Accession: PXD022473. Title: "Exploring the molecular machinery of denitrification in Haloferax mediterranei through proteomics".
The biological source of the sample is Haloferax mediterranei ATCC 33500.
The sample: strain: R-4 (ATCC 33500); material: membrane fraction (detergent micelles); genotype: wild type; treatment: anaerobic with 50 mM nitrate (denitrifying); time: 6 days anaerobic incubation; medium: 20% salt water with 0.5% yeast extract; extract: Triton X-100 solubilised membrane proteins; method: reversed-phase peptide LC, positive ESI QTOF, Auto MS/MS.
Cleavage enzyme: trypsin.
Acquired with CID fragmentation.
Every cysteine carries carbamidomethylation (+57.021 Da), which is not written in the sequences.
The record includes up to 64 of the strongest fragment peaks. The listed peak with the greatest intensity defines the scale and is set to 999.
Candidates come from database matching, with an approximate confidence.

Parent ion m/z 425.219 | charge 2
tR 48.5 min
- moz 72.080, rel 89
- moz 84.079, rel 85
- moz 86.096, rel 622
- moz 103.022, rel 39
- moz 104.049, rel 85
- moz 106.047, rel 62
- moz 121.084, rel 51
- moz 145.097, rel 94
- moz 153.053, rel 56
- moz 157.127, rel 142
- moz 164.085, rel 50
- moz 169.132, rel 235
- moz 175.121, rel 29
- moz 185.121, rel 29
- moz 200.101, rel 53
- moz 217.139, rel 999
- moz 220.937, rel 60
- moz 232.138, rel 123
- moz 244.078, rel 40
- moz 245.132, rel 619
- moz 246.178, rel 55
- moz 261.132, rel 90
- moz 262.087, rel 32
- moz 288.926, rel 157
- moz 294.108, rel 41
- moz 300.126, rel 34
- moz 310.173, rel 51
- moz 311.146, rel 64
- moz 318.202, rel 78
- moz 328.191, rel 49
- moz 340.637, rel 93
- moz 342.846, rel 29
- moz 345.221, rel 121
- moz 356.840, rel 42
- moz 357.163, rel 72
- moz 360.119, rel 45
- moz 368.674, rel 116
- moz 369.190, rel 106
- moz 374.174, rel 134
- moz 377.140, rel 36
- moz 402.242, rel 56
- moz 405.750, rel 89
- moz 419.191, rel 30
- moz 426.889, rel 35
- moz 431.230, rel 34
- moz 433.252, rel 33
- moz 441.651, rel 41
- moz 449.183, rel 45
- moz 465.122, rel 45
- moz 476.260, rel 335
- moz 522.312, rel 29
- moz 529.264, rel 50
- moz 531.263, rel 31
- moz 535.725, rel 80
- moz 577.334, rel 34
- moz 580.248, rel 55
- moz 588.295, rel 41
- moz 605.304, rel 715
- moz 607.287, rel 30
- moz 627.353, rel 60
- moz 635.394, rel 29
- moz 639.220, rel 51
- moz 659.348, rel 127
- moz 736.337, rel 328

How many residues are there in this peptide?
A total of 7 residues.

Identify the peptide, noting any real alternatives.
LMEMLGR
Confidence: high

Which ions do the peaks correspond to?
{"imm L/I": 86.096, "imm M": 104.049, "y1": 175.121, "a2": 217.139, "y2": 232.138, "b2": 245.132, "y3-NH3": 328.191, "y3": 345.221, "y6²⁺": 368.674, "b3": 374.174, "y4": 476.260, "y5": 605.304, "y6": 736.337}

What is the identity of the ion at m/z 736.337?
The peak at m/z 736.337 is assigned to y6, which represents the last 6 residues (MEMLGR), charge 1+.